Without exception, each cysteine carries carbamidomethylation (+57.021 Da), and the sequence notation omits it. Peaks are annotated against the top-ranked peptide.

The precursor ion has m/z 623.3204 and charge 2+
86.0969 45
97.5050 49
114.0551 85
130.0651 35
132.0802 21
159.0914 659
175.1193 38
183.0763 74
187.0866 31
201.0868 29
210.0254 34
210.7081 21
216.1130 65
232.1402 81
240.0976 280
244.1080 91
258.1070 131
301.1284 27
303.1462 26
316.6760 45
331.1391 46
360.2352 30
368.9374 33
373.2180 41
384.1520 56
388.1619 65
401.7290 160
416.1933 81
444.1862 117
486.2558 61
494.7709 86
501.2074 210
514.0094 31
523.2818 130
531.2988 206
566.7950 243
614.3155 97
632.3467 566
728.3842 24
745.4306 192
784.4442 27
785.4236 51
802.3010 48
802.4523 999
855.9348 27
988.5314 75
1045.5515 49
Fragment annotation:
y1 +R: 175.1193
y2 +G: 232.1402
y3 +K: 360.2352
y5 +GN: 531.2988
y6 +T: 632.3467
y6^2: 316.6760
y7 +I: 745.4306
y7^2: 373.2180
y8 +G: 802.4523
y8^2: 401.7290
y9 +W: 988.5314
y9^2: 494.7709
y10 +G: 1045.5515
y10^2: 523.2818
y11^2 +S: 566.7950
b1 +[Acetyl]-A: 114.0551
b2 +S: 201.0868
b3 +G: 258.1070
b4 +W: 444.1862
b5 +G: 501.2074
y8-H2O: 784.4442
y8-NH3: 785.4236
y9-NH3^2: 486.2558
b2-H2O: 183.0763
b3-H2O: 240.0976
a4: 416.1933
int(GW-CO): 216.1130
int(GW): 244.1080
int(GWG): 301.1284
int(SGW): 331.1391
int(SGWG): 388.1619
immonium L/I: 86.0969
immonium W: 159.0914
Proposed peptides:
- [Acetyl]-ASGWGITGNKGR [secure]
Chemical formula: C53H84N18O17
Calculated monoisotopic mass: 1244.6262 Da
Precursor mass error: +0.1 ppm
Intensity explained: 91%
Cleavages seen: 10 of 11
Stretches of unproven order: G8-N9

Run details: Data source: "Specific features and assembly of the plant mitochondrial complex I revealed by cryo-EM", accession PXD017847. Source species: Brassica oleracea var. botrytis. The peptides were measured on Q Exactive.